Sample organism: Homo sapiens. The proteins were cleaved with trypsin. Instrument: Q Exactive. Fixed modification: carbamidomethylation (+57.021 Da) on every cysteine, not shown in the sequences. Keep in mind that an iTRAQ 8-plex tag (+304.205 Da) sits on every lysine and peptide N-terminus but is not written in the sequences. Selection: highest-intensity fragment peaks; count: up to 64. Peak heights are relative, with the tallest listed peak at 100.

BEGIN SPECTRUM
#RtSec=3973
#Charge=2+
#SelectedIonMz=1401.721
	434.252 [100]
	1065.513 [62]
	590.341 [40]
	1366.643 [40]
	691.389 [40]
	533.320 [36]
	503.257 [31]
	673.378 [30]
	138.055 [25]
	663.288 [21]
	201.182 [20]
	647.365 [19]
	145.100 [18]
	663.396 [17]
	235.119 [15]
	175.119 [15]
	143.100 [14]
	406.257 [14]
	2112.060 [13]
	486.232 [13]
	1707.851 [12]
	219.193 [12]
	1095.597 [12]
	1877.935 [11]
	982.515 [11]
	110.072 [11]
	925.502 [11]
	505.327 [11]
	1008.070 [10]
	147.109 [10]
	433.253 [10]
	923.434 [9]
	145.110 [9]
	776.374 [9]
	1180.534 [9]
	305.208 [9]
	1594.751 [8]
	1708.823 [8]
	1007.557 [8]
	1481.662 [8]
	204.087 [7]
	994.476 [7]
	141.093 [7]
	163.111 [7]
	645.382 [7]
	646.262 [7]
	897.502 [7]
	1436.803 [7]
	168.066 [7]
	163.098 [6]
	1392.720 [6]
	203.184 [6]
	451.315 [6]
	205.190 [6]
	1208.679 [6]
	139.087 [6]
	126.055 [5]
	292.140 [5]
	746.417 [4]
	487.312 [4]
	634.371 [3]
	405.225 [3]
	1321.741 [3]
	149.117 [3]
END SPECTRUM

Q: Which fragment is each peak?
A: y(1) (175.12), y(5) (503.26), y(6) (663.29), y(7) (776.37), y(8) (923.43), y(9) (994.48), y(10) (1065.51), y(11) (1180.53), y(13) (1366.64), y(14) (1481.66), y(15) (1594.75), y(16) (1707.85), y(18) (1877.94), y(20) (2112.06), b(1) (434.25), b(2) (533.32), b(3) (590.34), b(4) (691.39), b(6) (925.50), b(7) (982.52), b(8) (1095.60), b(9) (1208.68), b(11) (1436.80), y(5)-NH3 (486.23), y(6)-NH3 (646.26), b(4)-H2O (673.38), a(1) (406.26), a(2) (505.33), a(4) (663.40), a(6) (897.50), parent-H2O 2+ (1392.72), internal PH (235.12), internal PHG (292.14), internal PHGI (405.23), Imm-H (110.07)

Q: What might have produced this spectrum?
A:
- EVGTPHGIILDSVDAAFICPGSSR	near certain, 99%

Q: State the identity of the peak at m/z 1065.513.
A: At m/z 1065.513 the ion is y(10), which denotes the last 10 residues (AAFICPGSSR), charge 1+.

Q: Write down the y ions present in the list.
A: y1, y5, y6, y7, y8, y9, y10, y11, y13, y14, y15, y16, y18 and y20.

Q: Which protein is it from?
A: Hemopexin (HPX, P02790), residues 348 to 371.

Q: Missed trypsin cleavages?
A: There are none.